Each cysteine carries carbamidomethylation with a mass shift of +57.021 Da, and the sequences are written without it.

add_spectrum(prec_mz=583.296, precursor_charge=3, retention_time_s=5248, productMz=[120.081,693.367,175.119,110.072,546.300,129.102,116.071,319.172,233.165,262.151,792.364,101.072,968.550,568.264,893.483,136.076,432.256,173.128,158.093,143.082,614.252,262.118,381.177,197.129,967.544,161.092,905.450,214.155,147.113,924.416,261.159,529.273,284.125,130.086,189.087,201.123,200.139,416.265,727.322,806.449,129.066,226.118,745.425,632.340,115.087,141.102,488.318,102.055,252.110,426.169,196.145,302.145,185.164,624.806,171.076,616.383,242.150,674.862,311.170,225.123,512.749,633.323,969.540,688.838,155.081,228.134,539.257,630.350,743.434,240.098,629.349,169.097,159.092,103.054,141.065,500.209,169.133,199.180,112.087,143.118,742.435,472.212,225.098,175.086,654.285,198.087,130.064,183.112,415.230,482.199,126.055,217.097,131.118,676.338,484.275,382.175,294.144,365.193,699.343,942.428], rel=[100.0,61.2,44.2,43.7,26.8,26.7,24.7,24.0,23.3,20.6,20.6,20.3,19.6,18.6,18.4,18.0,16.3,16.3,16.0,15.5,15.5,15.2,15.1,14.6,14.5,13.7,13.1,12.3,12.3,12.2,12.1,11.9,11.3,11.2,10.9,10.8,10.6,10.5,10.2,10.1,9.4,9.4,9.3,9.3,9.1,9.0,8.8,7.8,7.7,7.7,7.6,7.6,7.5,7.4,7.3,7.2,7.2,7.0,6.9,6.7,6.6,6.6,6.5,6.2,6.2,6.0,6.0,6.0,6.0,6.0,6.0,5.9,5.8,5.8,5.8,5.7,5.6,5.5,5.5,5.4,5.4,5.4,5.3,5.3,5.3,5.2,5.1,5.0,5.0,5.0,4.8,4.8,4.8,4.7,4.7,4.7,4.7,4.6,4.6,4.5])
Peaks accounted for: 175.119 = y1 +R | 262.151 = y2 +S | 319.172 = y3 +G | 432.256 = y4 +I | 546.300 = y5 +N | 693.367 = y6 +F | 806.449 = y7 +I | 893.483 = y8 +S | 189.087 = b2 +ST | 500.209 = b5 +SSH | 614.252 = b6 +N | 942.428 = b9 +LQS | 158.093 = y1-NH3 | 302.145 = y3-NH3 | 415.230 = y4-NH3 | 529.273 = y5-NH3 | 676.338 = y6-NH3 | 171.076 = b2-H2O | 482.199 = b5-H2O | 924.416 = b9-H2O | 161.092 = a2 | 472.212 = a5 | 173.128 = internal SI-CO | 183.112 = internal SI-H2O | 200.139 = internal NL-CO | 201.123 = internal SI | 214.155 = internal LQ-CO | 225.098 = internal SH | 228.134 = internal NL | 233.165 = internal IF-CO | 242.150 = internal LQ | 252.110 = internal HN | 261.159 = internal IF | 262.118 = internal FN | 365.193 = internal HNL | 101.072 = imm(Q) | 110.072 = imm(H) | 112.087 = imm(R-NH3) | 120.081 = imm(F)
Candidate sequences:
#1 STSSHNLQSIFNIGSR - 0.99
Modifications: none | Chemical formula: C73H118N24O26 | Intensity explained: 54% | Bonds covered: 11 of 15

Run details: The sample was sourced from Homo sapiens. Recorded for this sample: strain: HUVEC (primary human umbilical vein endothelial cells); material: endothelial cells; treatment: interleukin 1-beta; extract: nuclear protein fraction; method: label-free DDA, Q Exactive. Precursor fragmentation: HCD.